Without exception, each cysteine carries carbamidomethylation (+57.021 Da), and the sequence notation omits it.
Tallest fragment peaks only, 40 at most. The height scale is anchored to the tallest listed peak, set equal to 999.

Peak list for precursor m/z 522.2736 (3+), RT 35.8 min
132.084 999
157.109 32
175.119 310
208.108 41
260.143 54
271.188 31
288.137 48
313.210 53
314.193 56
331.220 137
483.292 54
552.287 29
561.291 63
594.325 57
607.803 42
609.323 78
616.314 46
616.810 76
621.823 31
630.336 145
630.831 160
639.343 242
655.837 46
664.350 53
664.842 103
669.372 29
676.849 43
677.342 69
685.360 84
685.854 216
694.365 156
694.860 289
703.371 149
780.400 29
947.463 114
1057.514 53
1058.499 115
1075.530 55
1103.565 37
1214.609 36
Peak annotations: 132.08 (a1), 175.12 (y1), 694.86 (y11-NH3++), 639.34 (y10++), 630.83 (y10-NH3++), 694.37 (y11-H2O++), 703.37 (y11++), 630.34 (y10-H2O++), 331.22 (y2), 314.19 (y2-NH3), 260.14 (a2), 483.29 (internal-PASAK[+28.0313]), 313.21 (y2-H2O), 288.14 (b2), 157.11 (y1-H2O), 669.37 (internal-PASAK[+28.0313]W)
Candidate: [+28.0313]-MQPASAK[+28.0313]WYDRR
Probability correct: 40%
Lower-ranked matches: none found

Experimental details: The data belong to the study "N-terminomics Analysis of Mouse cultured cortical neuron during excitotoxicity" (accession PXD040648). Sampled organism(s): Mus musculus. Experimental condition: strain: C57BL/6; material: primary cortical neurons (embryonic, 7 days in vitro); medium: neurobasal medium with B27; extract: N-terminal peptide enrichment (TAILS); fraction: fraction 2. Cleavage enzyme: trypsin. Note that the data were acquired on LTQ Orbitrap with HCD fragmentation.